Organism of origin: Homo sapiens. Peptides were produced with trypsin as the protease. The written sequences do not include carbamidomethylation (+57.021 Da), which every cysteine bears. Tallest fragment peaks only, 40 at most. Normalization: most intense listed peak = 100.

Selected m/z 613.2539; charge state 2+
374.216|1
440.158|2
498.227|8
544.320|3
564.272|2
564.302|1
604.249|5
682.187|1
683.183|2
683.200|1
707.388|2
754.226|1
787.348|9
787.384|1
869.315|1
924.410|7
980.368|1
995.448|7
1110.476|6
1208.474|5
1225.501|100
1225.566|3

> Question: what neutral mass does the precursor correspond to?
Neutral mass: 1224.493 Da; formula: (m/z − 1.00728) × 2.

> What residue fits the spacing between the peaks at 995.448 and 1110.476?
With a residue mass of 115.027, aspartate (D) matches the gap of 115.028.

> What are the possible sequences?
* DDAHY[Phospho]AVQAR [0.99]

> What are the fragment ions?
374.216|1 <y3>
440.158|2 <?>
498.227|8 <y8^2>
544.320|3 <y5>
564.272|2 <?>
564.302|1 <?>
604.249|5 <p-H2O^2>
682.187|1 <b5>
683.183|2 <?>
683.200|1 <?>
707.388|2 <?>
754.226|1 <?>
787.348|9 <y6>
787.384|1 <?>
869.315|1 <?>
924.410|7 <y7>
980.368|1 <?>
995.448|7 <y8>
1110.476|6 <y9>
1208.474|5 <?>
1225.501|100 <p>
1225.566|3 <?>

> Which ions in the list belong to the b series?
b5.

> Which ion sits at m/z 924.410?
At m/z 924.410 the ion is y7, which denotes the last 7 residues (HYAVQAR), charge 1+.

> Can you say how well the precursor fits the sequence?
From the calculated m/z, 613.2535, an error of +0.6 ppm follows.